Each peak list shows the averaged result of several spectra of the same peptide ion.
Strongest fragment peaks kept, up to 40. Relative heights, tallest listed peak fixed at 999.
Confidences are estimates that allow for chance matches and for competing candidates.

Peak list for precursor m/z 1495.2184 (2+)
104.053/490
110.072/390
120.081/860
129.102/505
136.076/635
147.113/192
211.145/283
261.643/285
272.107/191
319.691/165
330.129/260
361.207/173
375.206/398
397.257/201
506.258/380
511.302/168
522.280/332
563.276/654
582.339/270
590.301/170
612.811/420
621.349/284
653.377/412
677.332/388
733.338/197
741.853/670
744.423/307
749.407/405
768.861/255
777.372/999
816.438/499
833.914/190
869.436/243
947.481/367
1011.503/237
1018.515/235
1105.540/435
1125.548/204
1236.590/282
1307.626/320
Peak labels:
  147.113 y1 +K
  397.257 y3 +HL
  511.302 y4 +N
  582.339 y5 +A
  653.377 y6 +A
  816.438 y7 +Y
  947.481 y8 +M
  1018.515 y9 +A
  1105.540 y10 +S
  522.280 b4
  621.349 b5 +V
  749.407 b6 +Q
  1011.503 b8 +FD
  1125.548 b9 +N
  777.372 b13^2
  833.914 b14^2 +I
  869.436 b15^2 +A
  129.102 y1-H2O
  768.861 b13-NH3^2
  330.129 internal EEA
  375.206 internal VQF
  104.053 immonium M
  110.072 immonium H
  120.081 immonium F
  136.076 immonium Y
Peptide: HRLDVQFDNVEEAIAM(+15.99)SAMYAANHLK
Match confidence: confident
Modifications: oxidation on M16 | Elemental formula: C129H201N37O41S2 | Share of listed intensity explained: 66% | Protein: Pyruvate kinase II (pykA, P21599) | Position in protein: 352-377 | Protein's organism: Escherichia coli

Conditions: Source species: Escherichia coli. The method of fragmentation was HCD.